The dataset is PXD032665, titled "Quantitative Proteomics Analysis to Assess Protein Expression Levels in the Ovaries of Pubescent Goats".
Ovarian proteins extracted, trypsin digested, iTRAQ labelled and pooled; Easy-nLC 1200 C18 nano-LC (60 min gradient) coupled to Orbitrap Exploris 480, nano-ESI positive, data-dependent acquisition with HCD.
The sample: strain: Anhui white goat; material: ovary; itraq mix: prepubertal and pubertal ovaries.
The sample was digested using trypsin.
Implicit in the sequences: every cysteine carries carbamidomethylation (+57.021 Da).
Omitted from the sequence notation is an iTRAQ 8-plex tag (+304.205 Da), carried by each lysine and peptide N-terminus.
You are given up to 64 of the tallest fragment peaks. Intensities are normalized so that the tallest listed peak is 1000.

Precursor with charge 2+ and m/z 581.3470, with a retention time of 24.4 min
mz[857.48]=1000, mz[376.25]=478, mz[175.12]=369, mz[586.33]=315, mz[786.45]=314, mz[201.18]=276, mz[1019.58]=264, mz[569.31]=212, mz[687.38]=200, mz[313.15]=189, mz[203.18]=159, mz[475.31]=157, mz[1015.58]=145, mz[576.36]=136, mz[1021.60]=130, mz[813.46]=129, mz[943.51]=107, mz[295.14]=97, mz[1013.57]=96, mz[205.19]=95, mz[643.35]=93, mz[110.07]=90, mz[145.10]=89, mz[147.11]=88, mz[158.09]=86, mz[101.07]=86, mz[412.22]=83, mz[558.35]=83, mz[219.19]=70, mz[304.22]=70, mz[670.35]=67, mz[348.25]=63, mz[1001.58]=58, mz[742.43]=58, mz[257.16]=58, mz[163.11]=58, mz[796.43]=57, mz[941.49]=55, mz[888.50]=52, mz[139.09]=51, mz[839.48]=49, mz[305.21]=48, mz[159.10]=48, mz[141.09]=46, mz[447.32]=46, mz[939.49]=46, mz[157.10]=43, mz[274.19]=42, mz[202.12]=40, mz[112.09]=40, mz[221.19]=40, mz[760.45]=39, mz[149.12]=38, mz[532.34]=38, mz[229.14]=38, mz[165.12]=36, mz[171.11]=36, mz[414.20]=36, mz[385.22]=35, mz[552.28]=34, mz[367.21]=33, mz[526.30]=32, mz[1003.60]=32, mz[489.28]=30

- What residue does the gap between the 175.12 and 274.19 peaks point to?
  gap=99.07; residue=valine (V); residue mass=99.07

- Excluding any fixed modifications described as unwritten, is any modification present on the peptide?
  None to report.

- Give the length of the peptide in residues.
  8 residues long.

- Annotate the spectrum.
  175.12 = y1 +R | 274.19 = y2 +V | 489.28 = y4 +SQ | 586.33 = y5 +P | 687.38 = y6 +T | 786.45 = y7 +V | 376.25 = b1 +A | 475.31 = b2 +V | 576.36 = b3 +T | 760.45 = b5 +PS | 888.50 = b6 +Q | 158.09 = y1-NH3 | 257.16 = y2-NH3 | 385.22 = y3-NH3 | 569.31 = y5-NH3 | 670.35 = y6-NH3 | 558.35 = b3-H2O | 742.43 = b5-H2O | 348.25 = a1 | 447.32 = a2 | 295.14 = int PSQ-H2O | 313.15 = int PSQ | 412.22 = int PSQV | 414.20 = int TPSQ | 101.07 = immonium Q | 112.09 = immonium R-NH3 | 305.21 = intact tag

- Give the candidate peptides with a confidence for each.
  AVTPSQVR (confidence 0.99)

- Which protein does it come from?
  Molecule interacting with CasL protein 1 (A0A8C2RZP9), residues 465 to 472; number of other genes with the same peptide: 4.

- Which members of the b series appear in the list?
  b1, b2, b3, b5 and b6.

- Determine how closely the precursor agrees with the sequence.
  The deviation from the calculated m/z of 581.3483 is -2.2 ppm.

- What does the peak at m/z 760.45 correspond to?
  The peak at m/z 760.45 is the ion b5, which here means the first 5 residues (AVTPS), charge 1+.